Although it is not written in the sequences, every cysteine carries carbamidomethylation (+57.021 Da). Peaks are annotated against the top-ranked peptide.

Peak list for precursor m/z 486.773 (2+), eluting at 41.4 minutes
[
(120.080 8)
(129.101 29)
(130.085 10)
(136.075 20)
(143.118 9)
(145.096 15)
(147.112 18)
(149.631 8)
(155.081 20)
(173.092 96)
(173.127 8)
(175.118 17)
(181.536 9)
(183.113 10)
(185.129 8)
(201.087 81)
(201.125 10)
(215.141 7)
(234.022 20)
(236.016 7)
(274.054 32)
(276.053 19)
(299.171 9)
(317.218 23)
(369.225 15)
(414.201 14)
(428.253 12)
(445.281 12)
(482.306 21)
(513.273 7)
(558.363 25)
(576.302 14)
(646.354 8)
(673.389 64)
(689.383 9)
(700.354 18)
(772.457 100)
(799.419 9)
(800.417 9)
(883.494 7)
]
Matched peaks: 147.112 y1 | 317.218 y3 | 445.281 y4 | 558.363 y5 | 673.389 y6 | 772.457 y7 | 201.087 b2 | 129.101 y1-H2O | 130.085 y1-NH3 | 428.253 y4-NH3 | 883.494 y8-H2O | 173.092 a2 | 299.171 internal-LQG | 414.201 internal-DLQG
Proposed sequence: AEVDLQGIK
Conf.: 99%
Modifications: none
Elemental formula: C42H73N11O15
Monoisotopic mass: 971.5288 Da
Explained intensity: 60%
Bonds covered: 6 of 8
From protein: Annexin A13 (ANXA13, P27216)
Protein positions: 276-284
Order not shown by the fragments: A1-E2, G7-I8

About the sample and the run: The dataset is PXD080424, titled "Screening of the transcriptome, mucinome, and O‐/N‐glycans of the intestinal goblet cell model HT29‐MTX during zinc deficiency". The specimen is from Homo sapiens. Peptides were produced with trypsin as the protease. Spectra from Orbitrap Eclipse, fragmentation method HCD.